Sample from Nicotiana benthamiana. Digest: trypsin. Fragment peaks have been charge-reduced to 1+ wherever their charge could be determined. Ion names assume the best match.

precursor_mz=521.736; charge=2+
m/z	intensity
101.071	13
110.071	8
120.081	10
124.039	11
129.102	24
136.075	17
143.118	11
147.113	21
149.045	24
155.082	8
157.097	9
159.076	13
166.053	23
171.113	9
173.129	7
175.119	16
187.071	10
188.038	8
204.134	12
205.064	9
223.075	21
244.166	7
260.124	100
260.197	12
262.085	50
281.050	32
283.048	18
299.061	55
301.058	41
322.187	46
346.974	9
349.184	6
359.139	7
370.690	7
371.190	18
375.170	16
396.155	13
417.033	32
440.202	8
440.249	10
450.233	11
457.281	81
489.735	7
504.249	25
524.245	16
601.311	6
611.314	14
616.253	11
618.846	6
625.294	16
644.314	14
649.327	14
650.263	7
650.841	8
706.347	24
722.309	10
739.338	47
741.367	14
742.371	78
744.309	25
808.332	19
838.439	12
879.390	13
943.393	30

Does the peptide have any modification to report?
Yes, as follows: oxidation on M3.

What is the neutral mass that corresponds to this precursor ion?
Neutral mass: 1041.457 Da; formula: (m/z − 1.00728) × 2.

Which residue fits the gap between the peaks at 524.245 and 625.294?
That is a gap of 101.049, so it matches threonine (T) (residue mass 101.048).

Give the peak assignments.
immonium F (120.081), a2 (129.102), b2 (157.097), y1 (175.119), y2 (322.187), prec-64(2+) (489.735), y4 (524.245), y5 (625.294), y6-17 (722.309), y6 (739.338), y8-64 (879.390), y8 (943.393)

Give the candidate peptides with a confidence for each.
  VGM[Oxidation]NTSDFR - 0.99

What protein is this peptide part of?
SWI/SNF complex subunit SWI3B (LOC104231441, A0A1U7X779, Nicotiana sylvestris), residues 268 to 276; number of other genes with the same peptide: 2.